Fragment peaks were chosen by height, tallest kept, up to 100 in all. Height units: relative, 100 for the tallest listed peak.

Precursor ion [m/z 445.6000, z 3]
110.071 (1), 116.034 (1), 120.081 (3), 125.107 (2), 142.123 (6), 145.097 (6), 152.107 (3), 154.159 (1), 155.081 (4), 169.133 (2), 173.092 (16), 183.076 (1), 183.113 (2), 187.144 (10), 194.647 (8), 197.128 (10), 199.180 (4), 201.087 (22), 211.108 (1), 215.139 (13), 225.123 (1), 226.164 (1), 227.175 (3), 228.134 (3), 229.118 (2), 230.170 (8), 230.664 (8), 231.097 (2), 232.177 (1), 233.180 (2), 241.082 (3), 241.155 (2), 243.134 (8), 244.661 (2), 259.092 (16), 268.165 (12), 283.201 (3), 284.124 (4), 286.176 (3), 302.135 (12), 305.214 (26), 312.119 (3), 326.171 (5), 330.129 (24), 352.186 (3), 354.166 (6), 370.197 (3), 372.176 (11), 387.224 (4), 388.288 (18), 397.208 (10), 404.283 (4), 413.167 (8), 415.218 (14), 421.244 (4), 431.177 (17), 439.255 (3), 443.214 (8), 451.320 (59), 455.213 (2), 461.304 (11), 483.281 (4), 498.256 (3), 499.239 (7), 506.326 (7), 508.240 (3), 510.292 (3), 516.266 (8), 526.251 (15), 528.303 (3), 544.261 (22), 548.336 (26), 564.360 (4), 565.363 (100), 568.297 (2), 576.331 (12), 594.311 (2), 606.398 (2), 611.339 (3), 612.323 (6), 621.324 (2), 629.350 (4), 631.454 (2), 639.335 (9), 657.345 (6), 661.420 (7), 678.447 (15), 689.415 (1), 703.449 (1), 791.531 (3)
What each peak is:
565.363 y2
451.320 y1
305.214 cleaved tag
548.336 y2-NH3
330.129 int. AEE
544.261 b5
201.087 int. AE
431.177 int. TAEE
173.092 int. TA
259.092 int. EE
526.251 b5-H2O
678.447 y3
415.218 b4
215.139 b2
302.135 int. TAE
268.165 b3-H2O
372.176 int. EEL
197.128 b2-H2O
187.144 a2
397.208 b4-H2O
639.335 b6-H2O
516.266 a5
443.214 int. AEEL
243.134 int. EL
661.420 y3-NH3
354.166 int. EEL-H2O
657.345 b6
145.097 int. TA-CO
387.224 a4
199.180 int. LL-CO
284.124 int. TAE-H2O
155.081 int. TA-H2O
629.350 a6
241.082 int. EE-H2O
228.134 int. LN
227.175 int. LL
791.531 y4
286.176 b3
312.119 int. AEE-H2O
231.097 int. EE-CO
183.076 int. AE-H2O
225.123 int. EL-H2O
226.164 y1++
First choice: LTAEELLNK(+304.21) (near certain, 99%)
Mods: a TMTpro tag on K9; Elemental formula: C53[13C]7H104N12[15N]2O19; Precursor mass error: +0.3 ppm; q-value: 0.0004; Precursor neutral mass: 1333.778 Da; Order taken from the database: L1-T2

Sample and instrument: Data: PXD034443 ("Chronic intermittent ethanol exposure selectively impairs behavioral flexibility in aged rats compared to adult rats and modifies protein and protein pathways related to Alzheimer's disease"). The biological source of the sample is Rattus norvegicus. The protease used was trypsin. MS instrument: Q Exactive HF.